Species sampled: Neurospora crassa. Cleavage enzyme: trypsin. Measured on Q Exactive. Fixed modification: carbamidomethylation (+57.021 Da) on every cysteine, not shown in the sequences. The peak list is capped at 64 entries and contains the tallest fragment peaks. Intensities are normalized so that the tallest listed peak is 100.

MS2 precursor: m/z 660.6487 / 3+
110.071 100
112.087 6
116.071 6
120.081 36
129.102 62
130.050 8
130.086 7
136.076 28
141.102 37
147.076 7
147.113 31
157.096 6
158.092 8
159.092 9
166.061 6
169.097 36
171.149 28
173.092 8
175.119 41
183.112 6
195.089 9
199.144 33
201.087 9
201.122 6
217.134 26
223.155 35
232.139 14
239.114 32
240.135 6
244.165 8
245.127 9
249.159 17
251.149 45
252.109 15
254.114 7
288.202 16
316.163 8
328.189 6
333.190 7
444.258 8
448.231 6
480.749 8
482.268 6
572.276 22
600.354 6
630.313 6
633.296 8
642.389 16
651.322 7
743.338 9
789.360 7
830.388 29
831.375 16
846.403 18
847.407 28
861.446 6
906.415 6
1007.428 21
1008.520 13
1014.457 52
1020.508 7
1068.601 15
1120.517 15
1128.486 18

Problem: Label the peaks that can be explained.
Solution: 175.119 y1, 232.139 y2, 572.276 y5, 743.338 y7, 830.388 y8, 1014.457 y10, 1128.486 y11, 633.296 y12 2+, 789.360 y15 2+, 906.415 y17 2+, 169.097 b2, 316.163 b3, 158.092 y1-NH3, 141.102 a2, 110.071 imm. H, 112.087 imm. R-NH3, 120.081 imm. F

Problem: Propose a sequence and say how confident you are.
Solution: APFSALQHNPSSGNPNEGR
Probability correct: 99%

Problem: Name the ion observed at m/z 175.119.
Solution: The peak at m/z 175.119 is the ion y1, which here means the last residue (R), charge 1+.

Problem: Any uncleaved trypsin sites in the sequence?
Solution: There are none.